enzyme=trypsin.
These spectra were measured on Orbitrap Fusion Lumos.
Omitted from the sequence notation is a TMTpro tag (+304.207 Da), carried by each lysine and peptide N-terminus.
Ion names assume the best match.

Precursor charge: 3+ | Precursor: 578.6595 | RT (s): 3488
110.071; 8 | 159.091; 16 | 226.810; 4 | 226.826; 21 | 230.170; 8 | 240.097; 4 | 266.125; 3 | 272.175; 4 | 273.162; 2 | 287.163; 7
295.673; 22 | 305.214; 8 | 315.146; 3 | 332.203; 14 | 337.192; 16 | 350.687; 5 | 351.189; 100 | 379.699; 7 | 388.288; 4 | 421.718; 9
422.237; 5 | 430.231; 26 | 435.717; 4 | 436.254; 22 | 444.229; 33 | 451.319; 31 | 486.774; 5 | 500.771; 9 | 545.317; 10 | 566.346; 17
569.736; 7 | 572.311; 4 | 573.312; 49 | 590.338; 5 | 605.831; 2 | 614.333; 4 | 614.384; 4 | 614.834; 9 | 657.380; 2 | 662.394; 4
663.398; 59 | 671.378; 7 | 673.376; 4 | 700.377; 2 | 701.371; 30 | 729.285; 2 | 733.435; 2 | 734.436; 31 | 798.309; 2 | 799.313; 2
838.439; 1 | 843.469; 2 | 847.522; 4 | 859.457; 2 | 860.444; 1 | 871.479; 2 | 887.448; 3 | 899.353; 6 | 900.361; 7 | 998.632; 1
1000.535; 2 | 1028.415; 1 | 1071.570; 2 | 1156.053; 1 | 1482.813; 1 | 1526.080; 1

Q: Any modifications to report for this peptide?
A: Nope.

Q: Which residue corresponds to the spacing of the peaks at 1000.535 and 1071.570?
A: The spacing of 71.035 matches alanine (A), whose residue mass is 71.037.

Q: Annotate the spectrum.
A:
451.32 y1
566.35 y2
663.40 y3
332.20 y3++
734.44 y4
847.52 y5
436.25 b1
573.31 b2
287.16 b2++
701.37 b3
351.19 b3++
887.45 b4
444.23 b4++
1000.54 b5
500.77 b5++
1071.57 b6
435.72 b4-NH3++
545.32 a2
673.38 a3
859.46 a4
266.13 int HQ
315.15 int QW
110.07 imm. H
159.09 imm. W
305.21 cleaved tag

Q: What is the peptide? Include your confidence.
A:
* MHQWIAPDK [99%]